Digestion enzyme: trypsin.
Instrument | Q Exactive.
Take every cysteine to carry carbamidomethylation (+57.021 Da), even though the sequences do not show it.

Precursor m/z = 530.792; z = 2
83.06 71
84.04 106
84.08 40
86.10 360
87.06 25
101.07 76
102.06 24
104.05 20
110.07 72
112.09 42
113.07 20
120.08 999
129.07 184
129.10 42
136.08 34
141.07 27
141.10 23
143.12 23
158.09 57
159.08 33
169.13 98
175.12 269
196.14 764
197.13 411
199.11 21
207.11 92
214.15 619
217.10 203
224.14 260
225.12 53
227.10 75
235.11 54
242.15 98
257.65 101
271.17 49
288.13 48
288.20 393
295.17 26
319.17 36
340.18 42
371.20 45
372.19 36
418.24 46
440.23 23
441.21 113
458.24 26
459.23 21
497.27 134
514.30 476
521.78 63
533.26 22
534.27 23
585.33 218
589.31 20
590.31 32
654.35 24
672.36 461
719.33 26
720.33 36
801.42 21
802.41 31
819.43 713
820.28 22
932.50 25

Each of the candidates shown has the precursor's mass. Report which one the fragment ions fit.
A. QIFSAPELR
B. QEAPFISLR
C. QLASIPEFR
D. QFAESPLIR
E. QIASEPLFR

A. Matching the b and y ions to the spectrum gives 8 for A, 2 for B, 3 for C, 2 for D and 3 for E.

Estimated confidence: 0.99
Marked peaks:
mz,ion
175.12,y1
288.20,y2
514.30,y4
257.65,y4++
585.33,y5
672.36,y6
819.43,y7
242.15,b2
158.09,y1-NH3
271.17,y2-NH3
497.27,y4-NH3
654.35,y6-H2O
801.42,y7-H2O
802.41,y7-NH3
224.14,b2-H2O
225.12,b2-NH3
371.20,b3-H2O
372.19,b3-NH3
458.24,b4-H2O
459.23,b4-NH3
101.07,a1
214.15,a2
521.78,prec-H2O++
141.07,internal SA-H2O
159.08,internal SA
199.11,internal PE-CO
207.11,internal FS-CO
217.10,internal FS-H2O
227.10,internal PE
235.11,internal FS
340.18,internal PEL
84.04,Imm-E-H2O
86.10,Imm-L/I
102.06,Imm-E
112.09,Imm-R-NH3
120.08,Imm-F